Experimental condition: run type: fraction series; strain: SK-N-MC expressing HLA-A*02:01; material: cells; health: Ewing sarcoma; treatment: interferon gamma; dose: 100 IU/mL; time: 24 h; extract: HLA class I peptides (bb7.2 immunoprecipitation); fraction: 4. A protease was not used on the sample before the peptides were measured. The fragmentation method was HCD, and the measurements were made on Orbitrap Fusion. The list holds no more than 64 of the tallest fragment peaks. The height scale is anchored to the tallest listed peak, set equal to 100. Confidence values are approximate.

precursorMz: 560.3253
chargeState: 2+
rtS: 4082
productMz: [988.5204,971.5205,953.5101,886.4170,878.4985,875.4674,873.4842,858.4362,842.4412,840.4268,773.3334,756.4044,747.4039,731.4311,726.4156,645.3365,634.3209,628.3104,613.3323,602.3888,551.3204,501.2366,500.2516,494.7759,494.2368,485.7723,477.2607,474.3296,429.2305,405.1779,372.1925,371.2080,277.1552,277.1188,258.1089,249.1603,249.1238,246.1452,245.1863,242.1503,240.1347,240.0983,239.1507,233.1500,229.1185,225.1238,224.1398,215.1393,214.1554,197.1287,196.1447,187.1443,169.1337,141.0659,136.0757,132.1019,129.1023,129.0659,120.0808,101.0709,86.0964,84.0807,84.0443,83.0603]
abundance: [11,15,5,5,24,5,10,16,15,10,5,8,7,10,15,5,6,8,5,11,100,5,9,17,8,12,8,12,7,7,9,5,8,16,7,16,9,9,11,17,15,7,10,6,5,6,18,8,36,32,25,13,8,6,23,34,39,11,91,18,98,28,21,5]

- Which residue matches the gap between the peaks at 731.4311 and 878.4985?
  Observed 147.0674, residue mass 147.0684, matched to phenylalanine (F).

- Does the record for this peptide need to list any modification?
  No, none.

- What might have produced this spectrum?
  1. QLFEQKTLL, very high, 99%

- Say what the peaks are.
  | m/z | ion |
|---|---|
| 84.04 | imm. E-H2O |
| 84.08 | imm. K-NH3 |
| 86.10 | imm. L/I |
| 101.07 | a1 |
| 120.08 | imm. F |
| 132.10 | y1 |
| 187.14 | internal TL-CO |
| 197.13 | internal TL-H2O |
| 214.16 | a2 |
| 215.14 | internal TL |
| 224.14 | b2-H2O |
| 225.12 | b2-NH3 |
| 240.10 | internal EQ-H2O |
| 242.15 | b2 |
| 245.19 | y2 |
| 249.12 | internal FE-CO |
| 258.11 | internal EQ |
| 277.12 | internal FE |
| 371.21 | b3-H2O |
| 372.19 | b3-NH3 |
| 405.18 | internal FEQ |
| 429.23 | b7-H2O^2+ |
| 474.33 | y4 |
| 485.77 | b8-H2O^2+ |
| 494.78 | b8^2+ |
| 500.25 | b4-H2O |
| 501.24 | b4-NH3 |
| 551.32 | parent-H2O^2+ |
| 602.39 | y5 |
| 628.31 | b5-H2O |
| 731.43 | y6 |
| 756.40 | b6-H2O |
| 858.44 | b7-NH3 |
| 875.47 | b7 |
| 878.50 | y7 |
| 971.52 | b8-NH3 |